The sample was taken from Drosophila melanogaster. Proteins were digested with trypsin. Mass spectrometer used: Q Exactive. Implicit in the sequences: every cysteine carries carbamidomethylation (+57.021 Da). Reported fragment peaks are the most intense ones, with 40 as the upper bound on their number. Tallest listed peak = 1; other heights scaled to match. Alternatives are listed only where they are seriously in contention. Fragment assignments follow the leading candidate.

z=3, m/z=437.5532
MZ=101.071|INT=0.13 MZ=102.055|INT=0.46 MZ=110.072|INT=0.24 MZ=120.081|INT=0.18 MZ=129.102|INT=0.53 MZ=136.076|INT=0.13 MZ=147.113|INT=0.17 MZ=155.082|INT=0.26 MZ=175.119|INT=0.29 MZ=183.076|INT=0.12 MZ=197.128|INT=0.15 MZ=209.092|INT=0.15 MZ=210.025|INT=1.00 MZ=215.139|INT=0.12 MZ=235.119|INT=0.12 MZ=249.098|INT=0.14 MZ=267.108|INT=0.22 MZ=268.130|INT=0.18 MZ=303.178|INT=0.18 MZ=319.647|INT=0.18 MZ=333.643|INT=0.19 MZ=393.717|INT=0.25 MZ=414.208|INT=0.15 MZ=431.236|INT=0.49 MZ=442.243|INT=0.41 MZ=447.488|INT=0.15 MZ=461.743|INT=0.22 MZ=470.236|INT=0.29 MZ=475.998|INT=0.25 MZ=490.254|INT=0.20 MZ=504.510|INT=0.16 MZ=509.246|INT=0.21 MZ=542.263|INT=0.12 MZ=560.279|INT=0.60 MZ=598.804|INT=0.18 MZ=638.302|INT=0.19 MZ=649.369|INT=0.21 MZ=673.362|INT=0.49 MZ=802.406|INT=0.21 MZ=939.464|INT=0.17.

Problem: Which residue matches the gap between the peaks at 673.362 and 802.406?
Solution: Gap: 129.044 | Match: glutamate (E) | Residue mass: 129.043

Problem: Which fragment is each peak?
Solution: {"immonium Q": 101.07, "immonium E": 102.06, "immonium H": 110.07, "y1": 175.12, "y2": 303.18, "b5²⁺": 319.65, "y3-NH3": 414.21, "y3": 431.24, "y7²⁺": 470.24, "b4": 509.25, "y4-H2O": 542.26, "y4": 560.28, "y9²⁺": 598.80, "y5": 673.36, "y6": 802.41, "y7": 939.46}

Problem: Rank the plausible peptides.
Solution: NKEHELEQQR
Match probability: 0.99

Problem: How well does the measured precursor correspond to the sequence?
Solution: m/z calculated: 437.5531. Resulting error: +0.2 ppm.

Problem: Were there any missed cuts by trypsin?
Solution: After K2; 1 in total.